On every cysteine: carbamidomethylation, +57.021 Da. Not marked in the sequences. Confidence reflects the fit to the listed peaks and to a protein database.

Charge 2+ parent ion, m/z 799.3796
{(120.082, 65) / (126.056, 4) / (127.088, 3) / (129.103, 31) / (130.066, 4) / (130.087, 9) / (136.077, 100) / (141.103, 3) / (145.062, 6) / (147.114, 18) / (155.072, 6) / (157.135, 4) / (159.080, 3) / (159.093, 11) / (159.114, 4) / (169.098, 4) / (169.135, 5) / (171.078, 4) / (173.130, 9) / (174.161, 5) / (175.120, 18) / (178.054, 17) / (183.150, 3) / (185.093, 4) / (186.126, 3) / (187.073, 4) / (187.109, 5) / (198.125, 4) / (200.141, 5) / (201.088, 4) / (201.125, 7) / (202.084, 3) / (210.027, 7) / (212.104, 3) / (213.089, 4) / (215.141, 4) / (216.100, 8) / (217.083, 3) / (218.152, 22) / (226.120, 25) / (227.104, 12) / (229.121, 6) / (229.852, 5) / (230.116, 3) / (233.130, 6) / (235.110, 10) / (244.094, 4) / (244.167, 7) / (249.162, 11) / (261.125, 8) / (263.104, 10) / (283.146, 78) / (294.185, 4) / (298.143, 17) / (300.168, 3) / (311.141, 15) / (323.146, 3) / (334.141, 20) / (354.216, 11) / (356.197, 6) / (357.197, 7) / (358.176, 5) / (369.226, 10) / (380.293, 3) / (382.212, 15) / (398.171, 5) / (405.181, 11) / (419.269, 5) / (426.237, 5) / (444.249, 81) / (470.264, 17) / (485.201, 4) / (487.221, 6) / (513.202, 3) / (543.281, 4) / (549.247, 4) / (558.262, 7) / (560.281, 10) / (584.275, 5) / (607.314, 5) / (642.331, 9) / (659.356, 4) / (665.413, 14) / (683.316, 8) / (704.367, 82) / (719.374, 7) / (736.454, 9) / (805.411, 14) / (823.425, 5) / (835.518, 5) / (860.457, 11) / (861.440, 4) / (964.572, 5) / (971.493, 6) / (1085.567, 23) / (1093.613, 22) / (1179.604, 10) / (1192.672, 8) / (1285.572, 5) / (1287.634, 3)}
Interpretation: FYSDPQGVPYPEAK
Confidence in the match: 99%
Protein: Heat shock protein 105 kDa (HSPH1, Q92598) | Protein positions: 445-458 | Residues the ladder does not order: F1-Y2, P5-Q6, G7-V8, P11-E12
Peak annotations: imm Y at 136.08, y6 at 704.37, y4 at 444.25, a2 at 283.15, imm F at 120.08, y1-H2O at 129.10, internal PQ at 226.12, y10 at 1085.57, y2 at 218.15, y1 at 147.11, internal PEA at 298.14, internal PQGV at 382.21, b2 at 311.14, internal PE at 227.10, y8 at 860.46, y1-NH3 at 130.09, internal PQGVPY at 642.33, internal PY at 261.13, internal PYPEA at 558.26, y2-NH3 at 201.13, internal PYPE at 487.22, y9-NH3 at 971.49, internal PY-CO at 233.13, y5 at 607.31, b3 at 398.17, y4-H2O at 426.24, internal PYP at 358.18, y2-H2O at 200.14, internal EA at 201.09, internal DP-CO at 185.09, internal DP at 213.09, internal PQ-CO at 198.13, b4 at 513.20, y12 at 1287.63

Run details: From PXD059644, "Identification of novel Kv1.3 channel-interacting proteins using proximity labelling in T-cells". Source organism: Homo sapiens. Recorded for this sample: strain: Jurkat clone E6-1; material: cells; medium: RPMI-1640 with 10% FBS. Cleavage enzyme: trypsin. Data acquired on Q Exactive. Processing: isotope clusters collapsed and converted to charge 1; other peaks left as measured.